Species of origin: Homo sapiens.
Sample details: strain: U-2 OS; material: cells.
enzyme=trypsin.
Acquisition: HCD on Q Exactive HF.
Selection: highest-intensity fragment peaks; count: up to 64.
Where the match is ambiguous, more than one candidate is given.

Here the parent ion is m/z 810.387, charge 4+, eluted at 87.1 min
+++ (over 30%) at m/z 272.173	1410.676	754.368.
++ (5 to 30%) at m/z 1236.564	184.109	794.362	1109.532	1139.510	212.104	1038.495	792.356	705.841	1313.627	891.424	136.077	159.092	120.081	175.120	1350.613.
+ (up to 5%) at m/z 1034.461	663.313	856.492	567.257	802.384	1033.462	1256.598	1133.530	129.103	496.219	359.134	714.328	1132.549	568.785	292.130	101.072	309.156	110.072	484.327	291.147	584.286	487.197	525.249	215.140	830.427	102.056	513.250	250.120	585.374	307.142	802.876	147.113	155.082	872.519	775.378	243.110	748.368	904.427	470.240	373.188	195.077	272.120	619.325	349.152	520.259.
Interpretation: NQAFIEM(ox)NTEEAANTM(ox)VNYYTSVTPVLR
Match probability: 60%
Labelled peaks:
m/z 136.077: Imm-Y
m/z 120.081: Imm-F
m/z 175.120: y1
m/z 101.072: Imm-Q
m/z 484.327: y4
m/z 830.427: y14^2+
m/z 102.056: Imm-E
m/z 585.374: y5
m/z 872.519: y8
m/z 243.110: b2